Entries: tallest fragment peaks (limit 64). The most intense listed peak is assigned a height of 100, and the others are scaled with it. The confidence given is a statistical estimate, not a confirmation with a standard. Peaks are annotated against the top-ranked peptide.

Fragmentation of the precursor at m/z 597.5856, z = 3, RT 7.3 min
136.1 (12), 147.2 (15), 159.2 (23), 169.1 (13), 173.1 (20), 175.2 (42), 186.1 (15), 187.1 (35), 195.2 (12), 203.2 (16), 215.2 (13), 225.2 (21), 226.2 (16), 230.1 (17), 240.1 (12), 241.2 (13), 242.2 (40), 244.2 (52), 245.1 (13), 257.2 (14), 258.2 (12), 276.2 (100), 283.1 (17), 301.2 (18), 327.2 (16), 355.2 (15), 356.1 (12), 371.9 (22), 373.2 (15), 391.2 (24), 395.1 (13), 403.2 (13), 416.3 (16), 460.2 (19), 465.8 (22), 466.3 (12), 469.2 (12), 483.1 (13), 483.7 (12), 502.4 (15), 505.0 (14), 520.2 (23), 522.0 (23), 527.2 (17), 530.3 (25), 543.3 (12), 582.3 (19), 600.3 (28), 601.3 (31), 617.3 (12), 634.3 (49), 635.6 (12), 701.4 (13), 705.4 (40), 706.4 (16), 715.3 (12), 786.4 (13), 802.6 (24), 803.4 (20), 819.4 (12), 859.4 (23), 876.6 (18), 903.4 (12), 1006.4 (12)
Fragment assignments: [(175.2, "y1 +R"), (276.2, "y2 +T"), (391.2, "y3 +D"), (520.2, "y4 +E"), (634.3, "y5 +N"), (705.4, "y6 +A"), (819.4, "y7 +N"), (876.6, "y8 +G"), (242.2, "b2 +LQ"), (543.3, "b5 +DGE"), (600.3, "b6 +G"), (786.4, "b8 +GE"), (617.3, "y5-NH3"), (225.2, "b2-NH3"), (582.3, "b6-H2O"), (706.4, "y6 isotope")]
Best match: LQDGEGGEEGNANEDTR [99%]
Formula: C68H107N23O34 | Mass error: -0.1 ppm | Matched intensity: 36% | Cleavages seen: 12 of 16 | Protein match: ATP-dependent helicase brm (LOC551881, A0A7M7MSJ5) | Position in protein: 1064-1080 | Protein's organism: Apis mellifera | Neutral mass: 1789.735 Da | Residues the ladder does not order: L1-Q2, D3-E5, G7-E8

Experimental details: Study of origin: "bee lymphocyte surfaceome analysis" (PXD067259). Sample origin: Apis mellifera. Sample conditions: material: hemocytes; extract: cell-surface tryptic shaving peptides. For digestion, trypsin was used. Precursors were fragmented using HCD; instrument: Orbitrap Exploris 240. Fragment tolerance: 0.5 m/z.